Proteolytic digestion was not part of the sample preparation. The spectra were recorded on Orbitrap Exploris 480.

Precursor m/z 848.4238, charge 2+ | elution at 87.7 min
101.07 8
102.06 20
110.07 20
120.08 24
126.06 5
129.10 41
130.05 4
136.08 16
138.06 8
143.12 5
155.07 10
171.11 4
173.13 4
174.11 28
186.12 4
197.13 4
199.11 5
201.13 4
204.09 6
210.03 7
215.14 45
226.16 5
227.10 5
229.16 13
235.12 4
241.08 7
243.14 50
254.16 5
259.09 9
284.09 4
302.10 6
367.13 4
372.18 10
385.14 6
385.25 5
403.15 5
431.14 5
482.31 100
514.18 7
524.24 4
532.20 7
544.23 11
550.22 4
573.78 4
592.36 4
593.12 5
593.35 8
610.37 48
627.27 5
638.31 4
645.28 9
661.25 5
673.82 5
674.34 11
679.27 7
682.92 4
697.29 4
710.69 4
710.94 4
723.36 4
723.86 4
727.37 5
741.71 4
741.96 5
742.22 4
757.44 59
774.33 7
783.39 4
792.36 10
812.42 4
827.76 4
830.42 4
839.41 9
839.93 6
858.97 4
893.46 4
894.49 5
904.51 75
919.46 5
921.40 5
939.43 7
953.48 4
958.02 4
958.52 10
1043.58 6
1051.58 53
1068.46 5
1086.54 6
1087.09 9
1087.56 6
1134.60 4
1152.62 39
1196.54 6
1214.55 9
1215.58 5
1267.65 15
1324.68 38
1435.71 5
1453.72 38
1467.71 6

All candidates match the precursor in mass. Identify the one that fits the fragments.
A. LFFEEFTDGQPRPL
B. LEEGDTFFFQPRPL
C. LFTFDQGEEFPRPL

LEEGDTFFFQPRPL, option B. Number of matched b and y ions: 7 for A, 17 for B and 6 for C.

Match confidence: almost certain, 99%
Matched peaks: 229.16 [y2+], 482.31 [y4+], 610.37 [y5+], 757.44 [y6+], 904.51 [y7+], 1051.58 [y8+], 1152.62 [y9+], 1267.65 [y10+], 1324.68 [y11+], 1453.72 [y12+], 727.37 [y12++], 243.14 [b2+], 372.18 [b3+], 544.23 [b5+], 645.28 [b6+], 1214.55 [b10+], 1467.71 [b12+], 593.35 [y5-NH3+], 1435.71 [y12-H2O+], 627.27 [b6-H2O+], 774.33 [b7-H2O+], 921.40 [b8-H2O+], 1196.54 [b10-H2O+], 215.14 [a2+], 241.08 [int EE-H2O], 254.16 [int PR], 259.09 [int EE], 284.09 [int EGD-H2O], 302.10 [int EGD], 403.15 [int EGDT], 431.14 [int EEGD], 101.07 [imm Q], 102.06 [imm E], 120.08 [imm F]